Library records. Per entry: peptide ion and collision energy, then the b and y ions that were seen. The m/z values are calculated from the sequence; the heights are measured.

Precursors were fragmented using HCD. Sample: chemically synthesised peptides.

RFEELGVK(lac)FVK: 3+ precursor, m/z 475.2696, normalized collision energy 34
147.113 (23.1) <y1> / 197.128 (2.5) <y3^2> / 246.181 (16.4) <y2> / 297.186 (1.9) <y4^2> / 304.177 (10.0) <b2> / 346.721 (2.7) <y5^2> /
375.231 (3.0) <y6^2> / 393.250 (16.7) <y3> / 433.219 (35.2) <b3> / 562.262 (100.0) <b4> / 593.366 (41.6) <y4> / 675.346 (6.9) <b5> /
692.434 (9.5) <y5> / 732.367 (36.0) <b6> / 749.456 (45.4) <y6> / 831.436 (11.3) <b7> / 862.540 (3.6) <y7> / 1031.552 (3.1) <b8> /
1178.620 (1.2) <b9>

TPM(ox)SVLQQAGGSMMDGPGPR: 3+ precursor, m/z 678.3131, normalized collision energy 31
175.119 (37.1) <y1> / 199.108 (24.0) <b2> / 213.627 (6.7) <y4^2> / 272.172 (12.9) <y2> / 426.246 (10.7) <y4> / 430.691 (4.6) <y8^2> /
433.175 (1.8) <b4> / 483.267 (100.0) <y5> / 532.244 (54.7) <b5> / 566.747 (1.7) <y12^2> / 598.294 (58.0) <y6> / 645.328 (59.3) <b6> /
729.335 (41.8) <y7> / 773.386 (14.4) <b7> / 860.375 (23.1) <y8> / 901.445 (9.8) <b8> / 947.407 (23.9) <y9> / 972.482 (7.3) <b9> /
1004.429 (20.4) <y10> / 1061.450 (46.3) <y11> / 1132.487 (8.5) <y12> / 1260.546 (1.7) <y13>

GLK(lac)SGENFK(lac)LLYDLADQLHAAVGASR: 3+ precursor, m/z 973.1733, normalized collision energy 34
171.113 (20.8) <b2> / 175.119 (60.7) <y1> / 258.145 (12.7) <b5^2> / 262.151 (12.7) <y2> / 333.188 (8.2) <y3> / 371.229 (92.1) <b3> /
390.210 (68.6) <y4> / 489.278 (29.6) <y5> / 560.315 (59.4) <y6> / 562.794 (10.7) <y11^2> / 598.313 (24.0) <y12^2> / 631.352 (71.8) <y7> /
712.368 (16.1) <y14^2> / 768.411 (100.0) <y8> / 793.900 (27.6) <y15^2> / 850.442 (24.1) <y16^2> / 881.495 (34.4) <y9> / 905.436 (12.3) <b8> /
906.984 (18.7) <y17^2> / 1007.042 (10.3) <y18^2> / 1009.554 (56.4) <y10> / 1080.576 (10.9) <y19^2> / 1124.581 (66.7) <y11> / 1137.598 (8.9) <y20^2> /
1195.618 (53.1) <y12> / 1308.702 (42.9) <y13> / 1423.729 (56.7) <y14> / 1586.792 (57.5) <y15> / 1699.876 (40.3) <y16> / 1812.960 (22.0) <y17>

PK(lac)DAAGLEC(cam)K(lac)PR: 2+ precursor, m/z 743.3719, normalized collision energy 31
175.119 (80.5) <y1> / 272.172 (84.5) <y2> / 298.176 (97.6) <b2> / 363.195 (3.7) <b7^2> / 413.203 (100.0) <b3> / 437.726 (2.6) <y6^2> /
472.288 (52.7) <y3> / 484.240 (42.3) <b4> / 507.732 (1.1) <b9^2> / 555.277 (32.8) <b5> / 612.299 (5.7) <b6> / 632.318 (3.9) <y4> /
656.316 (4.0) <b11^2> / 694.846 (1.1) <y11^2> / 725.383 (40.4) <b7> / 854.425 (6.9) <b8> / 874.445 (14.7) <y6> / 931.467 (17.7) <y7> /
1002.504 (1.2) <y8> / 1188.568 (3.0) <y10>

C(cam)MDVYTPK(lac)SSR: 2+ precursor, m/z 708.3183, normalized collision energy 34
175.119 (13.5) <y1> / 262.151 (3.2) <y2> / 323.680 (1.7) <y5^2> / 349.183 (6.2) <y3> / 549.299 (2.2) <y4> / 646.352 (57.9) <y5> /
747.400 (44.9) <y6> / 910.463 (100.0) <y7> / 1009.531 (35.2) <y8> / 1124.558 (75.5) <y9> / 1255.599 (7.5) <y10>